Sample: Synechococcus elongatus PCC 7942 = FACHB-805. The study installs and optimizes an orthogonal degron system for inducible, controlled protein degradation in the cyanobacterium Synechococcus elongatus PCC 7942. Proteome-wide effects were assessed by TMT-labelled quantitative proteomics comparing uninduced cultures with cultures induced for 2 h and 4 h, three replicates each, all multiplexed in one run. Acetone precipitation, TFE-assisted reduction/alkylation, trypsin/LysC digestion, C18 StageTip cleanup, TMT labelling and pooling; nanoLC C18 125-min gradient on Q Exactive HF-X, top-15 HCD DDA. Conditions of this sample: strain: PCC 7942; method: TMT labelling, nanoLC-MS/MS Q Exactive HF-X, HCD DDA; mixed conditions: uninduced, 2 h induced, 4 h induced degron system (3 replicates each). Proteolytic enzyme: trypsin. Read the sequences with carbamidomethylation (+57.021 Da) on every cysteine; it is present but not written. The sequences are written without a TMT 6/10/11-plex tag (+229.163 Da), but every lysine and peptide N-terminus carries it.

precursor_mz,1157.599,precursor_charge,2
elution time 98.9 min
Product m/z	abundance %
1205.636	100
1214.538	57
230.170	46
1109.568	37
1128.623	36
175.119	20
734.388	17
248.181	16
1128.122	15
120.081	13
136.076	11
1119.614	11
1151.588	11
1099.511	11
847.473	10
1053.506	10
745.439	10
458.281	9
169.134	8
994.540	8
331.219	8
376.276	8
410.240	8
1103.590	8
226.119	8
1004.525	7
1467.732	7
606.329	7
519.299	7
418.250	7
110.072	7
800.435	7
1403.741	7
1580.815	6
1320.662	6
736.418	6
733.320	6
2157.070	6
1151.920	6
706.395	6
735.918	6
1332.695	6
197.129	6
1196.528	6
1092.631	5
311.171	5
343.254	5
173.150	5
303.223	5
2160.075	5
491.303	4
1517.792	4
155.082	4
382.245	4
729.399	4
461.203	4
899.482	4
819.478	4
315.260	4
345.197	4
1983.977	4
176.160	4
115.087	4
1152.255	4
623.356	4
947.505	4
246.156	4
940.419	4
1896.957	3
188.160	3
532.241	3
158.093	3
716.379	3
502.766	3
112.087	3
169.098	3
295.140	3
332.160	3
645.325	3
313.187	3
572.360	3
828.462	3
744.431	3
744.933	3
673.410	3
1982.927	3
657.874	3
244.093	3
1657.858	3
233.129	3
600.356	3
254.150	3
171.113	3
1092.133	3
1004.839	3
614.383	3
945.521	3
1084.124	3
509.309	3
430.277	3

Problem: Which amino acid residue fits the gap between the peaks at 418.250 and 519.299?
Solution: Taking the difference yields 101.049, in agreement with threonine (T), residue mass 101.048.

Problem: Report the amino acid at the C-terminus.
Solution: Arginine (R)

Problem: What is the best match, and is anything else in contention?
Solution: TSTSQLFDPYAEALMAIAR (prob. 0.99)

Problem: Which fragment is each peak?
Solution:
immonium R-NH3	112.087
immonium F	120.081
immonium Y	136.076
y1-NH3+	158.093
y1+	175.119
tag ion	230.170
y2+	246.156
a1+	303.223
b1+	331.219
int. PYA	332.160
b2+	418.250
y4+	430.277
int. PYAE	461.203
a3+	491.303
b3+	519.299
int. PYAEA	532.241
b4+	606.329
int. PYAEAL	645.325
a5+	706.395
b5-H2O+	716.379
b5+	734.388
y7+	745.439
a6+	819.478
b6+	847.473
y9+	945.521
b7+	994.540
b8+	1109.568
y11+	1205.636
y12+	1320.662
y13+	1467.732
y14+	1580.815
y17+	1896.957
y18+	1983.977

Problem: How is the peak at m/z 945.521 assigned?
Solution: m/z 945.521 is y9+: the last 9 residues (AEALMAIAR), charge 1+.